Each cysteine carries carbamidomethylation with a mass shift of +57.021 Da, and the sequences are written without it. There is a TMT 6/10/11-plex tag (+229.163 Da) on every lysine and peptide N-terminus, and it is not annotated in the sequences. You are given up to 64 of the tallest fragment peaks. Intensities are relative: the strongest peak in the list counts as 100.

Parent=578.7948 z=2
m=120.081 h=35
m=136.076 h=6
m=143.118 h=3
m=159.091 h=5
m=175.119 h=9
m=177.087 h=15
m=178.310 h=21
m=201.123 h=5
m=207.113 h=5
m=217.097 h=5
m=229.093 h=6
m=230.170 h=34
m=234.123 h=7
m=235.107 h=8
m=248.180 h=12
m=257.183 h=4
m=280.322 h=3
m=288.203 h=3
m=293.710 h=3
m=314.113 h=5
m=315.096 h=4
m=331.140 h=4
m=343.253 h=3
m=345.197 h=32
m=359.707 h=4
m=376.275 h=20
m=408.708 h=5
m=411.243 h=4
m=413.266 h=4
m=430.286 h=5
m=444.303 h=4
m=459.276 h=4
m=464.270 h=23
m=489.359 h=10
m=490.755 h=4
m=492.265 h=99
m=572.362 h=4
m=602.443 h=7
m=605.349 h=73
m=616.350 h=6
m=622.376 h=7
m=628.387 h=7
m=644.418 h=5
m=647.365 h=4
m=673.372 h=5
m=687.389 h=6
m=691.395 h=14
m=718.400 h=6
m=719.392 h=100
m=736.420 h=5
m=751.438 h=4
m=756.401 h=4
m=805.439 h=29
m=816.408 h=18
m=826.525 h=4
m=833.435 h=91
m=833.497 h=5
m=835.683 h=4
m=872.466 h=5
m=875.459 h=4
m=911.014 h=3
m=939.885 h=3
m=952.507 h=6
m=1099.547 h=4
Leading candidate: DFLNNFSA
Match confidence: very likely
Modified residues: only the fixed ones
Chemical formula: C50[13C]4H78N11[15N]O16
Calculated mass: 1155.5763 Da
Precursor mass error: -1.1 ppm
From protein: Lysophospholipase D GDPD1 (Gdpd1, Q9CRY7)
Protein positions: 307-314
Protein's organism: Mus musculus
Order not fixed by the main ion series: S7-A8
Fragment assignments: {"120.08": "immonium F", "177.09": "y2", "207.11": "internal FS-CO", "217.10": "internal FS-H2O", "229.09": "internal NN", "230.17": "intact tag", "235.11": "internal FS", "345.20": "b1", "464.27": "a2", "492.27": "b2", "605.35": "b3", "691.40": "a4", "719.39": "b4", "805.44": "a5", "816.41": "b5-NH3", "833.44": "b5"}

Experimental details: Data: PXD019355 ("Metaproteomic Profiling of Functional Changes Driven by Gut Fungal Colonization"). The specimen is from Mus musculus. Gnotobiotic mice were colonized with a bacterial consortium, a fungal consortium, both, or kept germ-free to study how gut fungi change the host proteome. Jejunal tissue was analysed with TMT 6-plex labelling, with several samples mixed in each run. The sample: material: jejunal tissue. Proteolysis was carried out with trypsin. Which instrument and fragmentation? Orbitrap Fusion Lumos and HCD.